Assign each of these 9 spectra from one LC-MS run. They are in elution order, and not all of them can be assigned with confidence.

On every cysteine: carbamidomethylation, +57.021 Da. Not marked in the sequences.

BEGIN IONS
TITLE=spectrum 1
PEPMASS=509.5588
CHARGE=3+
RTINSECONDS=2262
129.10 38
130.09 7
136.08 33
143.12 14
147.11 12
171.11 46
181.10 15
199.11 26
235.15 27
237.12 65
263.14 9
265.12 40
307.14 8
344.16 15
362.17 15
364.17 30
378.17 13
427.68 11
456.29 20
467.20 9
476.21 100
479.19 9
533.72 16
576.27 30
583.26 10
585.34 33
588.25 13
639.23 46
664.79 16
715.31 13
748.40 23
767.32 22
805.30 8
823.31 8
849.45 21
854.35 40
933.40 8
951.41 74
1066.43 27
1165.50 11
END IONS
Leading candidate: PTYVDPSKCDGCK
Certainty: confident, 99%
PTMs: only the fixed ones | Error: +0.3 ppm | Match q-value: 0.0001 | Species: Nitratidesulfovibrio vulgaris | Precursor neutral mass: 1525.655 Da
What each peak is:
mz,ion
476.21,y8 2+
951.41,y8
237.12,int. TY-CO
639.23,y5
171.11,a2
265.12,int. TY
854.35,y7
129.10,y1-H2O
136.08,Imm-Y
364.17,y3
576.27,b5
1066.43,y9
235.15,int. YV-CO
199.11,b2
767.32,y6
664.79,y11 2+
533.72,y9 2+
181.10,b2-H2O
362.17,b3
344.16,b3-H2O
378.17,int. YVD
588.25,int. PSKCD
715.31,y12 2+
147.11,y1
427.68,y7 2+
1165.50,y10
583.26,y10 2+
479.19,y4
467.20,y8-H2O 2+
263.14,int. YV
933.40,y8-H2O
307.14,y2
130.09,y1-NH3

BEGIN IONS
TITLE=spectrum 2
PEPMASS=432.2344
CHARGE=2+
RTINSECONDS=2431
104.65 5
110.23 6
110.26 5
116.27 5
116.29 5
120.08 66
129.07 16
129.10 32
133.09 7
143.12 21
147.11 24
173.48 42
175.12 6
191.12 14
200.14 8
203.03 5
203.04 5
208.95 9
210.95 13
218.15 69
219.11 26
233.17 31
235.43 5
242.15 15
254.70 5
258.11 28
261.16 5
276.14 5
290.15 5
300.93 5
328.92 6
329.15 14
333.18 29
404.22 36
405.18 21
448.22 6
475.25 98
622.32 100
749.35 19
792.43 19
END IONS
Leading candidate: AGLFAADAK
Certainty: confident, 99%
PTMs: none | Error: -0.7 ppm | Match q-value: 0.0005 | Species: Nitratidesulfovibrio vulgaris | Precursor neutral mass: 862.454 Da
What each peak is:
mz,ion
622.32,y6
475.25,y5
218.15,y2
120.08,Imm-F
404.22,y4
129.10,y1-H2O
233.17,int. LF-CO
333.18,y3
258.11,int. AAD
219.11,int. FA
147.11,y1
405.18,int. FAAD
792.43,y8
129.07,b2
242.15,b3
329.15,int. AADA
191.12,int. FA-CO
200.14,y2-H2O
261.16,int. LF
290.15,int. FAA

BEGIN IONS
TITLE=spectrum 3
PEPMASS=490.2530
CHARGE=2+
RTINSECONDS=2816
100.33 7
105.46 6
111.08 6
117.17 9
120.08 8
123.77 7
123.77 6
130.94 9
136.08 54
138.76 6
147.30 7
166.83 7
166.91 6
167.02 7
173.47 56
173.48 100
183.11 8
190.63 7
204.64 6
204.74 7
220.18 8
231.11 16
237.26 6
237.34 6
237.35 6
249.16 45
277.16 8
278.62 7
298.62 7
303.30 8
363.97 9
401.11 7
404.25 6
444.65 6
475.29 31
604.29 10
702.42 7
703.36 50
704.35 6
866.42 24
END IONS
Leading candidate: LYVDWQR
Certainty: probable, 90%
PTMs: none | Error: -0.9 ppm | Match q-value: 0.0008 | Species: Nitratidesulfovibrio vulgaris | Precursor neutral mass: 978.491 Da
What each peak is:
mz,ion
136.08,Imm-Y
703.36,y5
249.16,a2
866.42,y6
604.29,y4
277.16,b2

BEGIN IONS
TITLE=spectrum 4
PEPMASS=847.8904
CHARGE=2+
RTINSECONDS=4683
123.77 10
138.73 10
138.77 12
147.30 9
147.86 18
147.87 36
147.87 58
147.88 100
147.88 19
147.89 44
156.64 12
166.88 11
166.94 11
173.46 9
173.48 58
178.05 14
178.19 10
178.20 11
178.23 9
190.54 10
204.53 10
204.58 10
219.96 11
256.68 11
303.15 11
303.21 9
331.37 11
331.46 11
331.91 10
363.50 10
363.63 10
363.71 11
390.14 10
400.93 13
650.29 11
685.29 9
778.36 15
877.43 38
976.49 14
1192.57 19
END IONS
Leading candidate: MEELDTVVQSMAEGR
Certainty: probable, 90%
PTMs: none | Error: +0.7 ppm | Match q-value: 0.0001 | Species: Nitratidesulfovibrio vulgaris | Precursor neutral mass: 1693.766 Da
What each peak is:
mz,ion
877.43,y8
1192.57,y11
778.36,y7
976.49,y9
390.14,b3

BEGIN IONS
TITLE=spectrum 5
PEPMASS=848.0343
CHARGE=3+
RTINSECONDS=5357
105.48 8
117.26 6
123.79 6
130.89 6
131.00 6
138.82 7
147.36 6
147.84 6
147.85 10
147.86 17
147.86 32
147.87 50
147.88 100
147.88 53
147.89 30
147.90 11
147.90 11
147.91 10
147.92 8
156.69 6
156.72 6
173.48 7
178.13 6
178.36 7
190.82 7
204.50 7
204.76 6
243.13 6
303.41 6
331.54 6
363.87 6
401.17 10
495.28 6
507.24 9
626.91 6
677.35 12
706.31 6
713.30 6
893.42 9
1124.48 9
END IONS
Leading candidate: ELFSGYGYLGDDTCATDGLCATR
Certainty: possible, 60%
Precursor neutral mass: 2541.081 Da
What each peak is:
mz,ion
677.35,y6
1124.48,y10
507.24,y4
893.42,y8
243.13,b2

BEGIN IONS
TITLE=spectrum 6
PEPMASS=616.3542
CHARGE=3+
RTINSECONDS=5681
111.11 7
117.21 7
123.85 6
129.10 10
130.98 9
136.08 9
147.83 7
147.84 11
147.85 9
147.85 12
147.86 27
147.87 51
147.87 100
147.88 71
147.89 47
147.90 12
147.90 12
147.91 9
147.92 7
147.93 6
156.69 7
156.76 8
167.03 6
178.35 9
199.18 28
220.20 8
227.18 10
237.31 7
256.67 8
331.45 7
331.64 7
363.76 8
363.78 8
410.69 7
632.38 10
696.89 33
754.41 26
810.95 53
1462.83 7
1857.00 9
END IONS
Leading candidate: LLLDEGVRPVNAQGLPR
Certainty: probable, 90%
PTMs: none | Error: -0.9 ppm | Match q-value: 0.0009 | Species: Nitratidesulfovibrio vulgaris | Precursor neutral mass: 1846.041 Da
What each peak is:
mz,ion
810.95,y15 2+
696.89,y13 2+
199.18,a2
754.41,y14 2+
632.38,y12 2+
227.18,b2

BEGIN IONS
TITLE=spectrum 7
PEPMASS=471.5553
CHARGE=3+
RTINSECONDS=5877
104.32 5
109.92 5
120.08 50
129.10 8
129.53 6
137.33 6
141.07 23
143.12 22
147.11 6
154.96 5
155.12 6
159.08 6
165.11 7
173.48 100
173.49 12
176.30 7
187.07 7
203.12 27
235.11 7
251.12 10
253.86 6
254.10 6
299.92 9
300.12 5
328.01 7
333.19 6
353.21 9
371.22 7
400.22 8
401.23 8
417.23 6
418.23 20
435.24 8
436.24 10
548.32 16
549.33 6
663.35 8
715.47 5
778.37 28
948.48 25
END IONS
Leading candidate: ADFMGLDDSKWK
Certainty: confident, 99%
PTMs: none | Error: -0.1 ppm | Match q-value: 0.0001 | Species: Nitratidesulfovibrio vulgaris | Precursor neutral mass: 1411.644 Da
What each peak is:
mz,ion
120.08,Imm-F
778.37,y6
948.48,y8
548.32,y4
663.35,y5
129.10,y1-H2O
187.07,b2
159.08,a2
147.11,y1
333.19,y2

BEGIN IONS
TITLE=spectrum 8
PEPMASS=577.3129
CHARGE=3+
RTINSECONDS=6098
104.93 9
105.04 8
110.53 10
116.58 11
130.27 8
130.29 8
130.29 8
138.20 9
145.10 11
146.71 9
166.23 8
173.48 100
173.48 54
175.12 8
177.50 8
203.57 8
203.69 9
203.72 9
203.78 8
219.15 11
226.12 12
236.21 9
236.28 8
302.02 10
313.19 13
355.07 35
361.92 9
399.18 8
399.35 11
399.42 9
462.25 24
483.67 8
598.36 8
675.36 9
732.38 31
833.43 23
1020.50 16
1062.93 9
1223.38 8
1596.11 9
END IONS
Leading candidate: ATALQILDATGVNWTR
Certainty: probable, 90%
PTMs: none | Error: +0.6 ppm | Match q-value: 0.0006 | Species: Nitratidesulfovibrio vulgaris | Precursor neutral mass: 1728.917 Da
What each peak is:
mz,ion
732.38,y6
462.25,y3
833.43,y7
313.19,int. ALQ
226.12,b3-H2O
145.10,a2
675.36,y5
175.12,y1
598.36,b6

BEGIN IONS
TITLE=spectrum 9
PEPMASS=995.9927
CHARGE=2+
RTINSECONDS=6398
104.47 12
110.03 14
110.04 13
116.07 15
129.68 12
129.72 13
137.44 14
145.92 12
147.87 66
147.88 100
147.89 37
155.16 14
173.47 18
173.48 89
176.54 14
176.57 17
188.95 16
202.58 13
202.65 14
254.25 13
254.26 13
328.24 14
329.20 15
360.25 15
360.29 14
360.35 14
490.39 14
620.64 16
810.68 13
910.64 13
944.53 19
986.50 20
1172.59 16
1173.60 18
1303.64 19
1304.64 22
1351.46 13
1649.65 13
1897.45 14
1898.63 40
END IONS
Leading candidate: GISTSEIMSVLNSVDEPGR
Certainty: possible, 60%
Precursor neutral mass: 1989.971 Da
What each peak is:
mz,ion
1304.64,y12 isotope
986.50,y9
1303.64,y12
1173.60,y11 isotope
1172.59,y11
329.20,y3

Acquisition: organism=Nitratidesulfovibrio vulgaris str. Hildenborough. The sample: strain: Hildenborough DSM 644; material: whole cell pellet; treatment: no sulfamethoxazole; dose: 0 µM; medium: hydrogen, acetate, sulfate; time: day 31, late stationary phase; extract: tryptic digest of crude extract. The proteins were cleaved with trypsin. Acquisition: HCD on Orbitrap Fusion.